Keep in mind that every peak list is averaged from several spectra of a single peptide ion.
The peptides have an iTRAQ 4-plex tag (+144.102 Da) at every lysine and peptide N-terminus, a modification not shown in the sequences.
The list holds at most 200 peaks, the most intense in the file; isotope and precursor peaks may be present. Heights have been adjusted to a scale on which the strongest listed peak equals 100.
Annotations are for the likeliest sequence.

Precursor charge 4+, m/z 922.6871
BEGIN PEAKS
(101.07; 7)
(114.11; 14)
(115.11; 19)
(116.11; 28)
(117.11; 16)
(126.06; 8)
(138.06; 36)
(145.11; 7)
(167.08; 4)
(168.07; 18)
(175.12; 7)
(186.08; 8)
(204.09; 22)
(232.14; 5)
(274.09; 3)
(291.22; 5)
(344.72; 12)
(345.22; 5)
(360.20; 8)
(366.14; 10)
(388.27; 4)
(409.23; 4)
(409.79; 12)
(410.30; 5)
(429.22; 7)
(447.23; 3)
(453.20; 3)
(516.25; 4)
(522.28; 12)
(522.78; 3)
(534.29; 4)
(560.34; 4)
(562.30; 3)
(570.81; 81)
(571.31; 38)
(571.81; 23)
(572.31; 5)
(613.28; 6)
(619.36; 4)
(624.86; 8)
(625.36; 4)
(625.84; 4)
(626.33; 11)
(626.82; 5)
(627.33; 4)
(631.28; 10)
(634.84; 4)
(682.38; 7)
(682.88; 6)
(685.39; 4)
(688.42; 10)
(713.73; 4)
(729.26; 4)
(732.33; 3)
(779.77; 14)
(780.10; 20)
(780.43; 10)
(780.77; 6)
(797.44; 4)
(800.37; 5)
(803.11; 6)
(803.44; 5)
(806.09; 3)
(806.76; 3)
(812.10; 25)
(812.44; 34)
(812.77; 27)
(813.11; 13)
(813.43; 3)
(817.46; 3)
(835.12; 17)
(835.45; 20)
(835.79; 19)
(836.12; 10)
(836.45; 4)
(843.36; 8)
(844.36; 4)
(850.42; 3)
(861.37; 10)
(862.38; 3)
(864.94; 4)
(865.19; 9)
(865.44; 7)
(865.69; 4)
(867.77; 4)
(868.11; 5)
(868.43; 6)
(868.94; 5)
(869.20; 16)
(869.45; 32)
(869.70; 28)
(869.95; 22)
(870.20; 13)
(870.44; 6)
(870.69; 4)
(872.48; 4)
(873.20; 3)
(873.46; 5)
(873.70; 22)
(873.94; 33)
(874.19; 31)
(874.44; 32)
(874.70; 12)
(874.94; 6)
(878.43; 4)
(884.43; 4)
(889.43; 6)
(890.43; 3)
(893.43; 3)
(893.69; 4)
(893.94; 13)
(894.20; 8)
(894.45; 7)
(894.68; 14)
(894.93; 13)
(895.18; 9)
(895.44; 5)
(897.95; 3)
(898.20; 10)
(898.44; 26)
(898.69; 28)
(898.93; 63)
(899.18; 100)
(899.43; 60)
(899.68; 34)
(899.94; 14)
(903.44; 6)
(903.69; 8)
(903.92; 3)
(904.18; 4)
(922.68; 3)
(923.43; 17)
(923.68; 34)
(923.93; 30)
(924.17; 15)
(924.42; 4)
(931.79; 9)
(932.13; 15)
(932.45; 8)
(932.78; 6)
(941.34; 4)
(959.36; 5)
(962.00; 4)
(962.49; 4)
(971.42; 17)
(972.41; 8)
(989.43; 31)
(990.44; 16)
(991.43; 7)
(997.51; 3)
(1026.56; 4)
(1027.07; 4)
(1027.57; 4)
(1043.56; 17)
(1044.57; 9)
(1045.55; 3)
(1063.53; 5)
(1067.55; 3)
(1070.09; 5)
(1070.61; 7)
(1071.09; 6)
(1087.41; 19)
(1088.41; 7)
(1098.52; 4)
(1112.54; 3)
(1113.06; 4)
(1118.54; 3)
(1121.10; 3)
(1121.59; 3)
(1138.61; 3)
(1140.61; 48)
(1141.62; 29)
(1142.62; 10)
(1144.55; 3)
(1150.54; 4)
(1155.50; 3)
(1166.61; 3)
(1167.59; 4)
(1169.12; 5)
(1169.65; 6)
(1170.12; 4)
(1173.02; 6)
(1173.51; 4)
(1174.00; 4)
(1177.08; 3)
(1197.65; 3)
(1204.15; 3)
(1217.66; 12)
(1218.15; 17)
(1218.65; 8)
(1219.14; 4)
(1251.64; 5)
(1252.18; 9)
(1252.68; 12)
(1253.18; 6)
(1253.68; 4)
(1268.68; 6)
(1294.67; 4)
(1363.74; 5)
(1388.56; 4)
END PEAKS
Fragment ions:
- 101.07: immonium Q
- 114.11: reporter ion
- 115.11: reporter ion
- 116.11: reporter ion
- 117.11: reporter ion
- 145.11: tag ion
- 232.14: b1
- 291.22: y1
- 344.72: y5^2
- 345.22: y5^2 iso1
- 360.20: b2
- 409.23: y6^2
- 429.22: b3-H3PO4
- 453.20: int PPEE
- 516.25: b4-H3PO4
- 522.28: y8^2
- 522.78: y8^2 iso1
- 562.30: y9-NH3^2
- 570.81: y9^2
- 571.31: y9^2 iso1
- 571.81: y9^2 iso2
- 572.31: y9^2 iso3
- 625.84: y10-H2O^2
- 626.33: y10-NH3^2
- 626.82: y10-NH3^2 iso1
- 627.33: y10-NH3^2 iso2
- 631.28: b5-H3PO4
- 634.84: y10^2
- 688.42: y5
- 713.73: y19^3
- 729.26: b5
- 732.33: b6-H3PO4
- 779.77: y21^3
- 780.10: y21^3 iso1
- 780.43: y21^3 iso2
- 780.77: y21^3 iso3
- 817.46: y6
- 861.37: b7-H3PO4
- 862.38: b7-H3PO4 iso1
- 867.77: y23^3
- 868.11: y23^3 iso1
- 868.43: y23^3 iso2
- 898.20: precursor-H3PO4^4
- 922.68: precursor^4
- 941.34: b7-H2O
- 959.36: b7
- 989.43: b8-H3PO4
- 990.44: b8-H3PO4 iso1
- 991.43: b8-H3PO4 iso2
- 1043.56: y8
- 1044.57: y8 iso1
- 1070.09: y19^2
- 1070.61: y19^2 iso1
- 1071.09: y19^2 iso2
- 1087.41: b8
- 1088.41: b8 iso1
- 1140.61: y9
- 1141.62: y9 iso1
- 1142.62: y9 iso2
- 1251.64: y10-NH3
- 1252.18: y23-H3PO4^2
- 1252.68: y23-H3PO4^2 iso1
- 1253.18: y23-H3PO4^2 iso2
- 1253.68: y23-H3PO4^2 iso3
- 1268.68: y10
Ranked matches:
1) SQS(ph)SDTEQPS(ph)PTSGGGKVAAVQPPEEGPSRK (65%)
2) SQSS(ph)DTEQPS(ph)PTSGGGKVAAVQPPEEGPSRK (20%)
The peaks do not settle the modification site.
Protein: Eukaryotic translation initiation factor 4B (Eif4b, Q8BGD9)
Position in protein: 495-525

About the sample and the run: Biological source: Mus musculus. Ions fragmented via HCD.